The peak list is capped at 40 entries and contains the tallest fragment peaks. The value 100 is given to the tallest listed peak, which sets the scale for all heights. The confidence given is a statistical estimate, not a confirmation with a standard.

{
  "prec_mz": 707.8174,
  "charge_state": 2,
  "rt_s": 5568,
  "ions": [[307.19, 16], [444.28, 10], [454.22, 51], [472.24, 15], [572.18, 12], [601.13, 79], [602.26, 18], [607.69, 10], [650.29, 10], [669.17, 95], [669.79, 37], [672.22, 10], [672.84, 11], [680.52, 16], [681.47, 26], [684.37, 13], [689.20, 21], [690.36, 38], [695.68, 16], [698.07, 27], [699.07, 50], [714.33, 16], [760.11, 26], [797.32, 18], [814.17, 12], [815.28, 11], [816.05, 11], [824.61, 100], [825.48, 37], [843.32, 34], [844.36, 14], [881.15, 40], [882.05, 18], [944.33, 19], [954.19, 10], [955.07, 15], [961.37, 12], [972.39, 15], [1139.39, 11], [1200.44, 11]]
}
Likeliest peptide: VDNNEELFFC[Carbamidomethyl]K [99%]
Molecular formula: C62H91N15O21S
Intensity explained: 37%
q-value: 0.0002
Observed mass: 1413.620 Da
Order not shown by the fragments: V1-D2, C10-K11
Annotated peaks: y2 307.19, y3 454.22, b5 572.18, y4 601.13, y4 13C 602.26, precursor-H2O²⁺ 699.07, y5 714.33, b7-NH3 797.32, b7 814.17, y6 843.32, y6 13C 844.36, b8-NH3 944.33, b8 961.37, y7 972.39, y9 1200.44

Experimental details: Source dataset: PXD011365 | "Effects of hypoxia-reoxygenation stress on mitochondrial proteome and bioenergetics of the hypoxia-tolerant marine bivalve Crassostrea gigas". The sample comes from Magallana gigas. The sample: material: gill mitochondria; extract: phosphoprotein-enriched mitochondrial proteins. The protease here was trypsin. The technique used to fragment the peptides was CID. MS2 resolution: low (0.5 m/z tolerance).